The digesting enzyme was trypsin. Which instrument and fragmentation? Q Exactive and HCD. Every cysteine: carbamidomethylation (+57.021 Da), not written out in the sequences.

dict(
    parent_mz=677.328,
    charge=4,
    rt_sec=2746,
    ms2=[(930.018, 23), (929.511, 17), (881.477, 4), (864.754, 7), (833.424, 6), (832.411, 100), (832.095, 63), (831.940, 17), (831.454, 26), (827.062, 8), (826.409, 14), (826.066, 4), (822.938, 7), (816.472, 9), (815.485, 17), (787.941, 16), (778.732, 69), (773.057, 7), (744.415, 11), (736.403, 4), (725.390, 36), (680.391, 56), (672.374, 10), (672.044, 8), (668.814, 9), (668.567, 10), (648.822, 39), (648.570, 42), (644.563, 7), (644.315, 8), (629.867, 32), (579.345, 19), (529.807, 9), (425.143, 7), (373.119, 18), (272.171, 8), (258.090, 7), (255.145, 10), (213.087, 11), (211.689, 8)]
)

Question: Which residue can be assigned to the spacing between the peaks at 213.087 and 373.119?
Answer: The gap is 160.032, which matches cysteine (C) with carbamidomethylation, residue mass 160.031.

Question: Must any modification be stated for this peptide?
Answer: No, nothing to report.

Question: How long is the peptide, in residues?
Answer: It contains 23 residues.

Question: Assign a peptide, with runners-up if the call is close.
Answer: DPCCCRPVSSQTTVSRPVTFVPR
How sure: high, 99%
Also possible: none found

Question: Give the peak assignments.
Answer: y2 (272.171); y7 (815.485); y9²⁺ (529.807); y10²⁺ (579.345); y11²⁺ (629.867); y12²⁺ (680.391); y13²⁺ (744.415); y14²⁺ (787.941); y15²⁺ (831.454); y17²⁺ (929.511); y18³⁺ (672.044); y19³⁺ (725.390); y20³⁺ (778.732); y22⁴⁺ (648.570); b2 (213.087); b3 (373.119); b6²⁺ (425.143); y2-NH3 (255.145); y15-NH3²⁺ (822.938); int. PC (258.090); y22⁴⁺ 13C (648.822); y18³⁺ 13C (672.374); y17²⁺ 13C (930.018)